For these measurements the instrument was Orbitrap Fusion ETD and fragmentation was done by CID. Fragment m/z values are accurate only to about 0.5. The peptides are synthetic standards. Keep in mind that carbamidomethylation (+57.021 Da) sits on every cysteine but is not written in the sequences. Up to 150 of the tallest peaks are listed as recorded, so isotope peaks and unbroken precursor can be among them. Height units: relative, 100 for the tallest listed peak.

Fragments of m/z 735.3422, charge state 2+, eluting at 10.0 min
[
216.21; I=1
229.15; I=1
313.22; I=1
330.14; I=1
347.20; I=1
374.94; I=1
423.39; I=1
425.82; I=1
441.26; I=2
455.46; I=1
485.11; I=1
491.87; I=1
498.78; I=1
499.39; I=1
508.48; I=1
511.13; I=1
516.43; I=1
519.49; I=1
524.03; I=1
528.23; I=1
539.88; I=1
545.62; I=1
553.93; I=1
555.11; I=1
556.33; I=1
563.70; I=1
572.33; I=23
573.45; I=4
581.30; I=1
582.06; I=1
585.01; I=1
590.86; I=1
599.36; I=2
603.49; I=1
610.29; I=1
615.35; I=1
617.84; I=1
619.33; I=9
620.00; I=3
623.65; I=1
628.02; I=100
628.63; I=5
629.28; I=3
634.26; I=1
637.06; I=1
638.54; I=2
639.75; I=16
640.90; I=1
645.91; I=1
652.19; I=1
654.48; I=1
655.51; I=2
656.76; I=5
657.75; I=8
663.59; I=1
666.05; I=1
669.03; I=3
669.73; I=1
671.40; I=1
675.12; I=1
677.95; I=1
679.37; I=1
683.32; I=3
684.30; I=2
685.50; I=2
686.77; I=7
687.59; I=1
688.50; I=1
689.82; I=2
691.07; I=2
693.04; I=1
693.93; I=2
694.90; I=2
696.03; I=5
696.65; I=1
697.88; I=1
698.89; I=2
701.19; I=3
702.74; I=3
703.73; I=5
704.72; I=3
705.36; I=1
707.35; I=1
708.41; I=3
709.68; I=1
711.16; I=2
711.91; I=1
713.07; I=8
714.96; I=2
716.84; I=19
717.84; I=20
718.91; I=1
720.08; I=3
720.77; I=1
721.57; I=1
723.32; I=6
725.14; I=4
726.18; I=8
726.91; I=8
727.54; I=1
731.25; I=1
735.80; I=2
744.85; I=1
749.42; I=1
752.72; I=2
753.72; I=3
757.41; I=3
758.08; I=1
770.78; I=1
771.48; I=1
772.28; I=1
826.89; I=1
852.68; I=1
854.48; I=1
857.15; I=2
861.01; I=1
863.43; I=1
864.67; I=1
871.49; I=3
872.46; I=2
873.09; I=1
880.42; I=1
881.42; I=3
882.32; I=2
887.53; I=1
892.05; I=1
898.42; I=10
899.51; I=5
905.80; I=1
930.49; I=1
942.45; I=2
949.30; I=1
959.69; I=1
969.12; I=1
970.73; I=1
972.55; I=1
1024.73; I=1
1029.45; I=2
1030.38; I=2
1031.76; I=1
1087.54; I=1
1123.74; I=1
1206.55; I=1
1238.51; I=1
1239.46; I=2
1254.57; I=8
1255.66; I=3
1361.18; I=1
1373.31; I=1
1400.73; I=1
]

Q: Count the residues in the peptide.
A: Its length is 14 residues.

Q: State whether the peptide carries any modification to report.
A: No, there is none to report.

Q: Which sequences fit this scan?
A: SQPQSANGQPQDGR - near certain

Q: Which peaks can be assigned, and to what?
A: 572.33 y5+, 757.41 y7+, 871.49 y8+, 942.45 y9+, 1254.57 y12+, 628.02 y12++, 898.42 b9+, 683.32 y6-NH3+, 881.42 b9-NH3+, 573.45 y5+ isotope, 882.32 b9-NH3+ isotope, 899.51 b9+ isotope, 1255.66 y12+ isotope